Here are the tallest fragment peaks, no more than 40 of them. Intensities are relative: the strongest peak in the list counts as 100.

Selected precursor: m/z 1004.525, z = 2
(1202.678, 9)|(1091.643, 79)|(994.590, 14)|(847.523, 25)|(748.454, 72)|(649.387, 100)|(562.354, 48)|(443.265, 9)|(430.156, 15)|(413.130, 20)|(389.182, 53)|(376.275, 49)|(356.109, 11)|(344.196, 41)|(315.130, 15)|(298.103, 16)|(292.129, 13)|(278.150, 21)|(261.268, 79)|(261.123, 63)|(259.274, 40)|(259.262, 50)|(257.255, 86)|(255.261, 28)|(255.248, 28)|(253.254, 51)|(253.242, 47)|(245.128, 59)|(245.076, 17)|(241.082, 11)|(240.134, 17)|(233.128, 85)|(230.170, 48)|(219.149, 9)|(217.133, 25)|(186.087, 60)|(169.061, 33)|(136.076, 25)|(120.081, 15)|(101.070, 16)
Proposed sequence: GQEDVPYQPFVVSWK[TMT6plex] (prob. 0.99)
Mods: a TMT 6/10/11-plex tag on K15
Calculated monoisotopic mass: 2007.0305 Da
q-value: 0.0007
Protein match: Secreted protein (MGAL_10B009658, A0A8B6EPU2)
Species: Mytilus galloprovincialis
Neutral mass: 2007.035 Da
Annotation: y(3) 649.387, y(7) 1091.643, y(4) 748.454, b(2) 186.087, int(PYQ) 389.182, y(1) 376.275, y(2) 562.354, intact tag 230.170, int(PFV) 344.196, b(2)-NH3 169.061, immonium Y 136.076, y(5) 847.523, b(4)-NH3 413.130, b(3)-NH3 298.103, immonium Q 101.070, b(3) 315.130, immonium F 120.081, b(4) 430.156, y(6) 994.590, int(PFVV) 443.265, y(8)-NH3 1202.678

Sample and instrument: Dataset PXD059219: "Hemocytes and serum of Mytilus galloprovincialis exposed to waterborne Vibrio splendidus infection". The biological source of the sample is Mytilus galloprovincialis. Experimental condition: run type: fraction series; material: hemocytes; tmt mix: 5 control and 5 Vibrio splendidus infected pools; fraction: high pH fraction 5. Proteolysis: trypsin. MS used: LTQ Orbitrap Elite.